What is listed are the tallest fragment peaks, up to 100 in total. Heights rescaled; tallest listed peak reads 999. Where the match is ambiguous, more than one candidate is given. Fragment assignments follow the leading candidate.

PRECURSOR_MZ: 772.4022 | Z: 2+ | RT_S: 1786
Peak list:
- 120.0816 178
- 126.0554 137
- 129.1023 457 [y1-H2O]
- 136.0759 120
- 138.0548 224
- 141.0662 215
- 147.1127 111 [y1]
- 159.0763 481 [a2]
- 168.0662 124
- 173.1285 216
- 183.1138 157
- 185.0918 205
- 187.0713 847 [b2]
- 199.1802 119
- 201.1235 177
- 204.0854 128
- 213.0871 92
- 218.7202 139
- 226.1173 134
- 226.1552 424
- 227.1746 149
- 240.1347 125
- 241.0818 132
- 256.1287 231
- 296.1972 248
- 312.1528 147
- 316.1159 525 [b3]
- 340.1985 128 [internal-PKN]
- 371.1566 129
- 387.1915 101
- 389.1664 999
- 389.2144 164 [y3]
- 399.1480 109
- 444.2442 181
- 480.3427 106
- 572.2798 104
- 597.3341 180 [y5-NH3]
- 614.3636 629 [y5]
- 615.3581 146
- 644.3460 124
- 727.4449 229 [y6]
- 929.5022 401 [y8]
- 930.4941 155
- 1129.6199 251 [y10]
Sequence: GEEVTVSDLPKNQK
Posterior probability: 0.99
Elemental formula: C65H110N18O25; Monoisotopic mass: 1542.7890 Da; Error: +0.6 ppm; Backbone bonds with an ion: 8 of 13; Neutral mass: 1542.790 Da

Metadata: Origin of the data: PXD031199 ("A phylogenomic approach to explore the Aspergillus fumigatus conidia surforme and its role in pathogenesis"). Sample details: material: conidial surface peptides (trypsin shaving); medium: potato dextrose agar. Enzymatic digestion was performed using trypsin. MS used: Q Exactive HF.